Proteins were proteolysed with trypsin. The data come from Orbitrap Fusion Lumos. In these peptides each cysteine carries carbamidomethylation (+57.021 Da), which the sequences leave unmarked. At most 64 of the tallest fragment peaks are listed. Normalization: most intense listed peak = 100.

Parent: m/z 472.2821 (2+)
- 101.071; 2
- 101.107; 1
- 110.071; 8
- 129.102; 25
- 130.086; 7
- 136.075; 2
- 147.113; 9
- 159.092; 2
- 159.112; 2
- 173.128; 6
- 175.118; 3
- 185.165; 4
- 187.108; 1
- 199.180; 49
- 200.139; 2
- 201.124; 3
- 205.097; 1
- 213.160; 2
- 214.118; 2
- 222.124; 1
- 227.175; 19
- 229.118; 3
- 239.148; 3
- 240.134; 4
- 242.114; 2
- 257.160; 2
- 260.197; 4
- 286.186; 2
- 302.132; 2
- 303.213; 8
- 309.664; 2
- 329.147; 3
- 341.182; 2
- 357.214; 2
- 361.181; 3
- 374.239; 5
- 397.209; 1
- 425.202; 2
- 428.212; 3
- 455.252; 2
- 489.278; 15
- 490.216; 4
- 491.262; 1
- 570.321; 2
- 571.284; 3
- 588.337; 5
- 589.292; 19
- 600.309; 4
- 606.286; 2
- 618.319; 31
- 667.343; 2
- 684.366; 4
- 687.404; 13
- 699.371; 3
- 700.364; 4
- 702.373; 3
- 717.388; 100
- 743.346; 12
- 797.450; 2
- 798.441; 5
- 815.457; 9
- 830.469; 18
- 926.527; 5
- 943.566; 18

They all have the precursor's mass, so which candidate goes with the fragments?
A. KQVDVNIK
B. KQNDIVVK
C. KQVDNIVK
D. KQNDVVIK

(A)
Matched b and y fragment ions: 10 for A, 5 for B, 6 for C and 7 for D.

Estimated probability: 95%
Marked peaks: 101.071 imm Q | 101.107 a1 | 129.102 y1-H2O | 130.086 y1-NH3 | 147.113 y1 | 239.148 b2-H2O | 240.134 b2-NH3 | 257.160 b2 | 260.197 y2 | 357.214 y3-NH3 | 374.239 y3 | 570.321 b5 | 588.337 y5 | 667.343 b6-NH3 | 684.366 b6 | 687.404 y6 | 797.450 b7 | 798.441 y7-NH3 | 815.457 y7